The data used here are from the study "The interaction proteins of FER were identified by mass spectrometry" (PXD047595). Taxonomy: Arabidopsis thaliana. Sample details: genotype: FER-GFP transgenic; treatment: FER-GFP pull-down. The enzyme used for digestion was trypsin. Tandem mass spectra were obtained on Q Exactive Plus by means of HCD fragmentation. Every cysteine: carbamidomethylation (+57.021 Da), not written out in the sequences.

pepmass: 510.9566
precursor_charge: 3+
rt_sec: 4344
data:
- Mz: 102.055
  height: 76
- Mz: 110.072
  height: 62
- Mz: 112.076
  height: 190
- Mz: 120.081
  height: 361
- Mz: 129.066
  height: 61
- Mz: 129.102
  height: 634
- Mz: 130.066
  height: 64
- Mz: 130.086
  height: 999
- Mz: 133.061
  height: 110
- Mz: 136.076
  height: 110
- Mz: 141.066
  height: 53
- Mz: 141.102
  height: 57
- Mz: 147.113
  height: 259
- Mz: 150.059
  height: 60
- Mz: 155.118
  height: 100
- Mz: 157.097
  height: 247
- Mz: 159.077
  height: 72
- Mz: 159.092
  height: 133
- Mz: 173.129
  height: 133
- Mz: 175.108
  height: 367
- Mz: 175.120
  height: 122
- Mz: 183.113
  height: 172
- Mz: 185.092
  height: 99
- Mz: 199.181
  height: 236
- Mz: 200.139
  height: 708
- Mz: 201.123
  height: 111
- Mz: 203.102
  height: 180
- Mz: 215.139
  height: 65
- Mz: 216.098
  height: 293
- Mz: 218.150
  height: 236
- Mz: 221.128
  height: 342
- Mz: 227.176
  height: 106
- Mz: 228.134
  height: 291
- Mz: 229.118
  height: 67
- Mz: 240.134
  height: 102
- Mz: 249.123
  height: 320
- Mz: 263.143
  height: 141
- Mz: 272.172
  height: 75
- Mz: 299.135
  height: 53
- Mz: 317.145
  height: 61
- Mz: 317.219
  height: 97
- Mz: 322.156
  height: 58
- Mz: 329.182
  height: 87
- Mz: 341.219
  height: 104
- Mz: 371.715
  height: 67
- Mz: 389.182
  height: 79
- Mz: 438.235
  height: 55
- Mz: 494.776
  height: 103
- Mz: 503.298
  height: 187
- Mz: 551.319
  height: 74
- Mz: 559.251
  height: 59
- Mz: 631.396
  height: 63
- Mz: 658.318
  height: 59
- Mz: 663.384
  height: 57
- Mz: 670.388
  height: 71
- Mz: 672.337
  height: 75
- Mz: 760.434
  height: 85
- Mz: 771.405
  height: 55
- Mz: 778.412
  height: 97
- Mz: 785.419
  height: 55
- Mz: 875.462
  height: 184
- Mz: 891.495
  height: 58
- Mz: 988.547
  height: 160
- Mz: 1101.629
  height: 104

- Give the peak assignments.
  y1-NH3 130.086
y2-H2O 200.139
y1-H2O 129.102
a2 175.108
y1 147.113
y2 218.150
y4 503.298
y7 875.462
b2 203.102
y8 988.547
W immonium 159.092
y2-NH3 201.123
y9 1101.629
int NIL 341.219
y8 2+ 494.776
b2-H2O 185.092
y3 317.219
int TNI 329.182
y6 760.434
E immonium 102.055
y9 2+ 551.319
y6-H2O 2+ 371.715
y5 631.396
b3 317.145
int DEKW 559.251
y7 2+ 438.235
b3-H2O 299.135

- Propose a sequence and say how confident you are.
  {"TTNILLDEKWVAK": "high"}